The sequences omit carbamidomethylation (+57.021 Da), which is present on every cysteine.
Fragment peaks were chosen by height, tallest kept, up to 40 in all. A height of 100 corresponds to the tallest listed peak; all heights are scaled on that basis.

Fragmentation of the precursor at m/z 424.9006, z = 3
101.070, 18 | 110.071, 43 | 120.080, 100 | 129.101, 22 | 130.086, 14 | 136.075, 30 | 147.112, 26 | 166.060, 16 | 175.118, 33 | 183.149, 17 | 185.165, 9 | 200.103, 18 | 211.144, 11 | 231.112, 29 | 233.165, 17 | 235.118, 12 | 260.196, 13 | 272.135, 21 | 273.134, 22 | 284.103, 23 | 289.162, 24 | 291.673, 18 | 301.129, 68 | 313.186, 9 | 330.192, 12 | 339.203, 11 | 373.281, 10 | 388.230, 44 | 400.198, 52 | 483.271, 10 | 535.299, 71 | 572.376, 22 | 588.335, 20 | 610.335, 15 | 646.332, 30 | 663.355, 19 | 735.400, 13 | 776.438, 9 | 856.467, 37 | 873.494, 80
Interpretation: VYHPLQFVNR
Confidence: high
Lower-ranked matches: none in contention
Theoretical neutral mass: 1271.6775 Da
Precursor mass error: +1.9 ppm
Intensity explained: 72%
Backbone bonds with an ion: 7 of 9
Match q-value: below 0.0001
Protein's organism: Toxoplasma gondii
Marked peaks: imm. F = 120.080; y7 = 873.494; y4 = 535.299; internal YH = 301.129; b3 = 400.198; y3 = 388.230; imm. H = 110.071; y7-NH3 = 856.467; y1 = 175.118; y5-NH3 = 646.332; imm. Y = 136.075; y2 = 289.162; internal YH-CO = 273.134; y2-NH3 = 272.135; y5 = 663.355; imm. Q = 101.070; internal PL-CO = 183.149; b5 = 610.335; internal HP = 235.118; internal PLQ = 339.203; internal PL = 211.144; y6 = 776.438

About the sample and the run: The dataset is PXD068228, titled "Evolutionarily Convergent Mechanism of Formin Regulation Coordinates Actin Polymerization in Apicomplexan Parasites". Biological source: Toxoplasma gondii ME49. Experimental condition: strain: ME49; extract: in-gel tryptic digest. Proteolytic enzyme: trypsin. These spectra were measured on Orbitrap Eclipse.